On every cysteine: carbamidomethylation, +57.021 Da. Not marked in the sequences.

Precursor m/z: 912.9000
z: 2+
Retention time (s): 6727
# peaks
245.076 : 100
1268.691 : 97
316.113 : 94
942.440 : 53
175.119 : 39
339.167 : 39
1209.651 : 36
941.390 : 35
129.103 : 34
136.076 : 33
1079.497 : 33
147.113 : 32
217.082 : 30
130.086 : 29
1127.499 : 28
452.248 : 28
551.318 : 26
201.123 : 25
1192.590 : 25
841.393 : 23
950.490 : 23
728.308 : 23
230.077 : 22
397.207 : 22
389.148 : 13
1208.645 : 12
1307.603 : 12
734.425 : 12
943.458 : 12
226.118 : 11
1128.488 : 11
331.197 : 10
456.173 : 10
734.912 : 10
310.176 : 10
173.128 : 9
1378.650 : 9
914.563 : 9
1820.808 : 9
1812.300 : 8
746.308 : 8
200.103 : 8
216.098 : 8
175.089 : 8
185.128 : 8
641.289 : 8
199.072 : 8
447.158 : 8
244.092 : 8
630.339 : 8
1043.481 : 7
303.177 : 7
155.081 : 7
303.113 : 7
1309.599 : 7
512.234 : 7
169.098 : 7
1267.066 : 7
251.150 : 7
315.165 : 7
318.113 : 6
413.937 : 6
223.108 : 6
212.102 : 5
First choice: DEAMADLHTLSEDSYK, almost certain, 99%
PTMs: none
Elemental formula: C76H117N19O31S
Mass error: -1.6 ppm
Explained intensity: 51%
Cleavages seen: 13 of 15
Taxon: Homo sapiens
Precursor neutral mass: 1823.785 Da
Fragment assignments:
129.103,y1-18
130.086,y1-17
136.076,Y immonium
147.113,y1
173.128,int. LS-28
201.123,int. LS
217.082,a2
245.076,b2
251.150,int. LH
310.176,y2
316.113,b3
318.113,int. MAD
389.148,int. AMAD
397.207,y3
447.158,b4
512.234,y4
728.308,y6
746.308,b7
841.393,y7
942.440,y8
1079.497,y9
1192.590,y10
1307.603,y11
1378.650,y12

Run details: The sample was prepared from Homo sapiens. Conditions of this sample: material: colon mucosa biopsy (sigmoid); clinical group: ulcerative colitis (non-inflamed tissue); method: nanoLC C18, Q Exactive Plus, positive DDA, label-free. The technique used to fragment the peptides was HCD.